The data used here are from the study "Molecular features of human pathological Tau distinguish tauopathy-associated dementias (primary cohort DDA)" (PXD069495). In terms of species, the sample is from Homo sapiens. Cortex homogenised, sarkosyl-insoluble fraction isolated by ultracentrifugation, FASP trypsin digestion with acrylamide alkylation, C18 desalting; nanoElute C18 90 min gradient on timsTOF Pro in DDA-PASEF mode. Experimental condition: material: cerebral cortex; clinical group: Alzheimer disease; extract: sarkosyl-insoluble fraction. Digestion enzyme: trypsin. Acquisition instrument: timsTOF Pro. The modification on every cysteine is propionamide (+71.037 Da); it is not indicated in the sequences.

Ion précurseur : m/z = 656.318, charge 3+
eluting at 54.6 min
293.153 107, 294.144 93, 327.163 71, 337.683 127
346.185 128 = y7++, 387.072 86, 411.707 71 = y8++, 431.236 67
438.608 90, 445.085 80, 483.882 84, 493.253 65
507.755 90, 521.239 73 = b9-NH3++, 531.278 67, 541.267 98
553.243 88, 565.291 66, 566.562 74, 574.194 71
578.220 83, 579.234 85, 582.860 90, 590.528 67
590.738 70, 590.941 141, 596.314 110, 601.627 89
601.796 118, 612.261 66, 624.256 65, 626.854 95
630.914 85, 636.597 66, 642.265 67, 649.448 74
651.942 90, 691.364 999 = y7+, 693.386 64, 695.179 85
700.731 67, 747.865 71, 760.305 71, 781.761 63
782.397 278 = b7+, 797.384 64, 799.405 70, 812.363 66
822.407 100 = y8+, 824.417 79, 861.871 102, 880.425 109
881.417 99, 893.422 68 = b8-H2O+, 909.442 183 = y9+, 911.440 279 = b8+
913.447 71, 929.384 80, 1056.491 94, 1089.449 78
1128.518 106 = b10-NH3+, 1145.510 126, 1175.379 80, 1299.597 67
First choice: FANHVNVEFSMPTTSASK (probable, 90%)
Mods: none
Elemental formula: C86H131N23O28S
Calculated mass: 1965.9255 Da
Backbone bonds with an ion: 5 of 17
Order not shown by the fragments: F1-V7, P12-K18